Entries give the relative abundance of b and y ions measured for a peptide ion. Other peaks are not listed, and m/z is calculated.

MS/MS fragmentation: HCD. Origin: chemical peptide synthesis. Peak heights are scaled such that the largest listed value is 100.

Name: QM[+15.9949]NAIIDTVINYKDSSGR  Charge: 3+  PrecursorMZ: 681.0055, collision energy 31
136.0730	13	Imm-Y
175.1190	9	y1
232.1404	2	y2
276.1013	13	b2
319.1725	3	y3
325.1668	6	y6^2+
390.1442	3	b3
406.2045	41	y4
406.6985	7	y7^2+
461.1813	7	b4
463.7200	19	y8^2+
520.2620	36	y9^2+
521.2314	37	y5
569.7962	10	y10^2+
574.2654	8	b5
620.3200	31	y11^2+
649.3264	42	y6
677.8335	51	y12^2+
687.3494	4	b6
734.3755	100	y13^2+
790.9175	43	y14^2+
812.3897	34	y7
826.4361	10	y15^2+
883.4576	14	y16^2+
926.4326	78	y8
1039.5167	49	y9
1138.5851	11	y10
1239.6328	8	y11
1354.6598	14	y12
1467.7438	7	y13

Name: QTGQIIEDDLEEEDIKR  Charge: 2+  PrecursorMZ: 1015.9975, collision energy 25
175.1190	24	y1
230.1135	10	b2
287.1350	14	b3
303.2139	8	y2
415.1936	21	b4
416.2980	14	y3
528.2776	27	b5
531.3250	9	y4
641.3617	11	b6
660.3675	10	y5
752.3623	15	y12^2+
770.4043	21	b7
789.4101	22	y6
808.9043	12	y13^2+
872.9336	9	y14^2+
885.4312	10	b8
901.4443	57	y15^2+
918.4527	18	y7
951.9682	19	y16^2+
1000.4582	11	b9
1031.5367	29	y8
1146.5637	37	y9
1261.5907	49	y10
1390.6333	85	y11
1500.6700	5	b13
1503.7173	100	y12
1615.6970	9	b14
1616.8014	31	y13
1801.8815	5	y15

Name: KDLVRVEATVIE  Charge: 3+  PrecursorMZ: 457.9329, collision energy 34
148.0604	100	y1
244.1292	4	b2
261.1445	15	y2
306.6950	1	b5^2+
356.2292	2	b6^2+
357.2133	2	b3
420.7505	4	b7^2+
456.2691	8	b8^2+
506.7929	32	b9^2+
556.3271	14	b10^2+
612.3828	2	b5
612.8691	1	b11^2+
711.4512	1	b6
840.4938	3	b7
911.5309	3	b8
1012.5786	12	b9
1111.6470	8	b10

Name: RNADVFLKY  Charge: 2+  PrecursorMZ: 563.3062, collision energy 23
182.0812	5	y1
271.1513	1	b2
278.6455	1	b5^2+
310.1761	36	y2
342.1884	1	b3
352.1797	4	b6^2+
408.7218	4	b7^2+
423.2602	6	y3
457.2154	13	b4
472.7693	9	b8^2+
556.2838	12	b5
570.3286	2	y4
669.3970	6	y5
703.3522	33	b6
816.4363	100	b7
944.5312	4	b8
969.5040	1	y8

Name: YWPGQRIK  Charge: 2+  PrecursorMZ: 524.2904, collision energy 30
147.1128	5	y1
260.1969	1	y2
349.7190	47	y6^2+
350.1499	19	b2
416.2980	1	y3
442.7587	6	y7^2+
544.3566	1	y4
601.3780	7	y5
698.4308	100	y6
884.5101	1	y7